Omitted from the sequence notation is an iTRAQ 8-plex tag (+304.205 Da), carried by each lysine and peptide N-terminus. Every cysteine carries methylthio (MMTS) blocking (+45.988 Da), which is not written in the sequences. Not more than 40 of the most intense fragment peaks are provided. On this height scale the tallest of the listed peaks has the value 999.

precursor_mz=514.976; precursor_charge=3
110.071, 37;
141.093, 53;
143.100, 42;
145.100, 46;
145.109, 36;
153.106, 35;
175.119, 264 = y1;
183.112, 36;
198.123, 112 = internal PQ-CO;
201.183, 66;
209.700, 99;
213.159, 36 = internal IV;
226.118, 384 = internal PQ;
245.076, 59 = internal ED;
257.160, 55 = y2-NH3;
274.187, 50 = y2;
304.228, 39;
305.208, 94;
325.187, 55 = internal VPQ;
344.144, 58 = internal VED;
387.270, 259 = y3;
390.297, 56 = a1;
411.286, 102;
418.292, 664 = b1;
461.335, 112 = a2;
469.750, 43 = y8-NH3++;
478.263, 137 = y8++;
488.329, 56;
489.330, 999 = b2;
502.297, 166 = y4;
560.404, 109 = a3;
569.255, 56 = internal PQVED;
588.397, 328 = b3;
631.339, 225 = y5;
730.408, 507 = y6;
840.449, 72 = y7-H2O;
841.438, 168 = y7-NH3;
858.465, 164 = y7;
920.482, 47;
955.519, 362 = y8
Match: LAVPQVEDIVR
Confidence: almost certain, 99%
Close rivals: n/a
Modified residues: only the fixed ones
Chemical formula: C62[13C]7H119N18[15N]O20
Intensity explained: 87%

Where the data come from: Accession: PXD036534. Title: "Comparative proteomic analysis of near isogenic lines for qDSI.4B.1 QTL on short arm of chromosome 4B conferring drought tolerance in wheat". Origin (species): Triticum aestivum. Proteins were digested with trypsin. The mass spectrometer used for acquisition was Q Exactive HF.